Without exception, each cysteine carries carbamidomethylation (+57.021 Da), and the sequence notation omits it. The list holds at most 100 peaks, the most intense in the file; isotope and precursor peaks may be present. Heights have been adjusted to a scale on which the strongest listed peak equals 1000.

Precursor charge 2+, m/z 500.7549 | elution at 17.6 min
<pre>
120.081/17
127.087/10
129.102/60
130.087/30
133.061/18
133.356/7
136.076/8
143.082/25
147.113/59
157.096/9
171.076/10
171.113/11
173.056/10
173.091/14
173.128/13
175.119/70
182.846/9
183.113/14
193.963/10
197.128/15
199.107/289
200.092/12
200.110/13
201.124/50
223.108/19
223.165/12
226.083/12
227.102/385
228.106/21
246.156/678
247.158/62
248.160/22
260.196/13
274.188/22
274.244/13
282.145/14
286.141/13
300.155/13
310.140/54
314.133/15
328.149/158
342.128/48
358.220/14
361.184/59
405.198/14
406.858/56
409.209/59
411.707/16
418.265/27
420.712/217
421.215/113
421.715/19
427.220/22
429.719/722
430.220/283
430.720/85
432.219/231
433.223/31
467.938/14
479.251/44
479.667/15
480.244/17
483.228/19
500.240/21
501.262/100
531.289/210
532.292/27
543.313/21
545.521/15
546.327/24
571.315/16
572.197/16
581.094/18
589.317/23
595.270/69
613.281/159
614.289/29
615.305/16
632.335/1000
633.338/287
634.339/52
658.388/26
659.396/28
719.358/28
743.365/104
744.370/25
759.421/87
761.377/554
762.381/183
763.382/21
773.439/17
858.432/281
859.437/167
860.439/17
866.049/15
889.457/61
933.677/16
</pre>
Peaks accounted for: 175.119: y1 +R; 246.156: y2 +A; 361.184: y3 +D; 432.219: y4 +A; 531.289: y5 +V; 632.335: y6 +T; 761.377: y7 +E; 858.432: y8 +P; 429.719: y8^2+; 143.082: b1 +[+43.0058]-V; 615.305: y6-NH3; 743.365: y7-H2O; 420.712: y8-H2O^2+; 171.113: VA internal; 173.128: TV-CO internal; 183.113: TV-H2O internal; 199.107: PE-CO internal; 201.124: TV internal; 227.102: PE internal; 286.141: VAD internal; 310.140: PET-H2O internal; 328.149: PET internal; 427.220: PETV internal; 613.281: PETVAD internal; 200.110: PE-CO internal 13C; 228.106: PE internal 13C; 247.158: y2 13C; 248.160: y2 13C2; 421.215: y8-H2O^2+ 13C; 421.715: y8-H2O^2+ 13C2; 430.220: y8^2+ 13C; 430.720: y8^2+ 13C2; 433.223: y4 13C; 532.292: y5 13C; 614.289: PETVAD internal 13C; 633.338: y6 13C; 634.339: y6 13C2; 744.370: y7-H2O 13C; 762.381: y7 13C; 763.382: y7 13C2; 859.437: y8 13C; 860.439: y8 13C2
Candidate peptides: {"[+43.0058]-VPETVADAR": 0.99}
Molecular formula: C41H69N13O16; Calculated mass: 999.4985 Da; Precursor mass error: -3.3 ppm; Intensity explained: 83%; Source protein: Adrenodoxin, mitochondrial (FDX1, P10109); Position in protein: 167-175; Species: Homo sapiens

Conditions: Origin (species): Homo sapiens. Experimental condition: run type: fraction series; strain: HEK293; material: cells; fraction: 03. The digesting enzyme was trypsin. Peptides were fragmented with HCD.